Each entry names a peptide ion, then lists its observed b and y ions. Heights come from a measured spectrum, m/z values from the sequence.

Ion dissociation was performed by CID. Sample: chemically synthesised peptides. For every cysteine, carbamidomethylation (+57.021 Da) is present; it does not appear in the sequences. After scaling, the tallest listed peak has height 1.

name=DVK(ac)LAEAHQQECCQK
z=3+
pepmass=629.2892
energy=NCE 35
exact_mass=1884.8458
215.103: 0.03 = b2
298.120: 0.01 = y4 2+
385.208: 0.27 = b3
498.292: 0.07 = b4
559.229: 0.06 = y8 2+
569.329: 0.03 = b5
581.796: 0.01 = b10 2+
595.233: 0.18 = y4
659.269: 0.14 = y10 2+
694.788: 0.63 = y11 2+
698.372: 0.02 = b6
724.275: 0.01 = y5
751.330: 1.00 = y12 2+
836.383: 0.92 = y13 2+
END

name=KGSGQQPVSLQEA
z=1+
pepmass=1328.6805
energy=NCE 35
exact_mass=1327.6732
458.236: 0.09 = b5
547.272: 0.02 = y5
586.294: 0.40 = b6
683.347: 0.03 = b7
743.393: 0.55 = y7
782.416: 0.66 = b8
869.448: 0.24 = b9
871.452: 0.13 = y8
982.532: 0.88 = b10
999.511: 0.08 = y9
1056.532: 0.05 = y10
1110.590: 0.63 = b11
1143.564: 0.06 = y11
1200.585: 0.42 = y12
1239.633: 1.00 = b12
END

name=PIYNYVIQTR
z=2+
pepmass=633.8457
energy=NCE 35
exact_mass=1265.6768
211.144: 0.13 = b2
276.167: 0.06 = y2
374.207: 0.12 = b3
404.225: 0.23 = y3
488.250: 0.12 = b4
517.309: 0.44 = y4
528.777: 0.04 = y8 2+
585.319: 0.02 = y9 2+
616.378: 0.64 = y5
651.314: 0.12 = b5
750.382: 0.16 = b6
779.441: 0.33 = y6
863.466: 0.08 = b7
893.484: 0.41 = y7
991.525: 0.05 = b8
1056.547: 1.00 = y8
1092.572: 0.02 = b9
1169.631: 0.06 = y9
END

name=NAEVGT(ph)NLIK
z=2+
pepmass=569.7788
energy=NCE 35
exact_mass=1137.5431
186.087: 0.37 = b2
260.197: 0.18 = y2
315.130: 0.55 = b3
334.673: 0.01 = y5 2+
363.183: 0.01 = y6 2+
373.281: 0.08 = y3
412.717: 0.10 = y7 2+
414.198: 0.41 = b4
471.220: 0.25 = b5
477.239: 0.10 = y8 2+
487.324: 0.10 = y4
512.757: 0.23 = y9 2+
652.234: 0.03 = b6
668.338: 0.14 = y5
725.359: 0.98 = y6
766.277: 0.02 = b7
824.428: 1.00 = y7
879.361: 0.21 = b8
953.470: 0.39 = y8
992.445: 0.55 = b9
1024.507: 0.01 = y9
END

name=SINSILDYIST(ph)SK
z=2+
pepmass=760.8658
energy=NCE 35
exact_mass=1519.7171
315.166: 0.09 = b3
389.673: 0.02 = y6 2+
402.198: 0.10 = b4
415.159: 0.19 = y3
447.186: 0.02 = y7 2+
502.191: 0.18 = y4
503.728: 0.07 = y8 2+
515.282: 0.24 = b5
560.270: 0.06 = y9 2+
603.786: 0.08 = y10 2+
615.275: 0.26 = y5
628.366: 0.26 = b6
660.808: 0.20 = y11 2+
717.350: 0.13 = y12 2+
743.393: 0.94 = b7
778.338: 0.17 = y6
893.365: 0.37 = y7
906.457: 0.08 = b8
1006.449: 1.00 = y8
1019.541: 0.13 = b9
1106.573: 0.11 = b10
1119.533: 0.11 = y9
1206.565: 0.05 = y10
1287.587: 0.02 = b11
1320.608: 0.05 = y11
1374.619: 0.02 = b12
END

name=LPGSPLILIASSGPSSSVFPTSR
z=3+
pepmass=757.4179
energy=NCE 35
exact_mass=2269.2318
355.198: 0.02 = b4
460.251: 0.76 = y4
532.772: 0.20 = y10 2+
561.283: 0.07 = y11 2+
565.334: 0.05 = b6
604.799: 0.07 = y12 2+
607.320: 1.00 = y5
648.315: 0.05 = y13 2+
678.419: 0.22 = b7
683.833: 0.12 = y14 2+
706.388: 0.27 = y6
740.376: 0.24 = y15 2+
791.503: 0.27 = b8
793.420: 0.20 = y7
796.918: 0.07 = y16 2+
880.452: 0.10 = y8
904.587: 0.49 = b9
958.528: 0.02 = y19 2+
975.624: 0.24 = b10
1030.555: 0.05 = y21 2+
1062.656: 0.05 = b11
1064.537: 0.24 = y10
1121.559: 0.07 = y11
1149.688: 0.05 = b12
1206.709: 0.12 = b13
END

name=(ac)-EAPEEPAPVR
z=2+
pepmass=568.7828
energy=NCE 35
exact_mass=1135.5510
243.098: 0.02 = b2
371.240: 0.05 = y3
447.738: 1.00 = y8 2+
469.193: 0.02 = b4
483.256: 0.63 = y9 2+
539.330: 0.22 = y5
598.235: 0.09 = b5
668.373: 0.04 = y6
766.325: 0.03 = b7
797.415: 0.01 = y7
894.468: 0.07 = y8
962.447: 0.01 = b9
965.505: 0.01 = y9
END